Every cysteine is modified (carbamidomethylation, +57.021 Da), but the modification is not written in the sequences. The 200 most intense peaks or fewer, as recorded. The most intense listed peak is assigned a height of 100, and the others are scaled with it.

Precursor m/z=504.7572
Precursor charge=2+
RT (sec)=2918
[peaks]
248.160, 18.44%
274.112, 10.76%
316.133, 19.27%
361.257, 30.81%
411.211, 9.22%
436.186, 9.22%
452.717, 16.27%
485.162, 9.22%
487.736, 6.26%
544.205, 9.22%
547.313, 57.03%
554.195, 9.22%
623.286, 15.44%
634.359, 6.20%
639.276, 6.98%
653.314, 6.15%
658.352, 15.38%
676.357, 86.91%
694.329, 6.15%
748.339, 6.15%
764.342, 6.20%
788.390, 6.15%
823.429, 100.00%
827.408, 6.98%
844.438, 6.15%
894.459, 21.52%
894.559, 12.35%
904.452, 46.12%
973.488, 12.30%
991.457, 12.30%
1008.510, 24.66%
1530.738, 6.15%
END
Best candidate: NAFEGEITK (99%)
Mods: none; Formula: C44H69N11O16; Theoretical neutral mass: 1007.4924 Da; Error: +7.4 ppm; Backbone bonds with an ion: 5 of 8; Measured neutral mass: 1007.500 Da; Residues whose order the peaks leave open: G5-I7, T8-K9
Explained peaks:
- y2, 248.160
- b3-NH3, 316.133
- y5, 547.313
- y6-H2O, 658.352
- y6, 676.357
- y7, 823.429
- y8, 894.459
- precursor, 1008.510

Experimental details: The analysed material came from Xenopus laevis. Experimental condition: material: chromatin immunoprecipitate from sperm nuclei replicated in egg extract; extract: formaldehyde cross-linked chromatin immunoprecipitation, in-gel tryptic digest. Protease: trypsin. MS instrument: TripleTOF 4600.